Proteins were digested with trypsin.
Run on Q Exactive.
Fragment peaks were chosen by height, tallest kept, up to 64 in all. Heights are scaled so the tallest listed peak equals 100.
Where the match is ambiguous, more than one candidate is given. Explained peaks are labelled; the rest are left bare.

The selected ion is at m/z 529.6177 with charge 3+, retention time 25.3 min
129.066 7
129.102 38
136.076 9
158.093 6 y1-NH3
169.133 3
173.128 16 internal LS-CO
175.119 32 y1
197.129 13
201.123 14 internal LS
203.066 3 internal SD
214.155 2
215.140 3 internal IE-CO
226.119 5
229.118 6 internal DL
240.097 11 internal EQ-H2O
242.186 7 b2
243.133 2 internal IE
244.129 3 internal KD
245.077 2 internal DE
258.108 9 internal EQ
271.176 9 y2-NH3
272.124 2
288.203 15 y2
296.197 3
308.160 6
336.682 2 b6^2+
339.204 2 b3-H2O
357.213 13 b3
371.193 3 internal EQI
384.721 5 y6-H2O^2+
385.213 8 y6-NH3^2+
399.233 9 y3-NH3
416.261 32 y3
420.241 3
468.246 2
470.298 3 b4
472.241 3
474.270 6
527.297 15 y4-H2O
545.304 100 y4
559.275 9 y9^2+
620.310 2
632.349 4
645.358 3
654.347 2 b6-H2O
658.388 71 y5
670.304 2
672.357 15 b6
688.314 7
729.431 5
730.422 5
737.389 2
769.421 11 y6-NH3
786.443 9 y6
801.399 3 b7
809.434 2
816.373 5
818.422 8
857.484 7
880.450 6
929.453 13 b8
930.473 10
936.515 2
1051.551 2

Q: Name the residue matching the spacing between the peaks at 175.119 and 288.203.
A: The interval measures 113.084 and matches leucine or isoleucine (L/I), residue mass 113.084.

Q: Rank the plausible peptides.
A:
1. IKDLSDEQIEQLR, confident, 98%

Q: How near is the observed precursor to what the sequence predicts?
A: With a calculated m/z of 529.6177, the error comes to +0.1 ppm.

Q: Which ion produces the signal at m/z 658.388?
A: At m/z 658.388: y5, corresponding to the last 5 residues (IEQLR), charge 1+.

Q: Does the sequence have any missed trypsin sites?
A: The peptide has 1, after K2.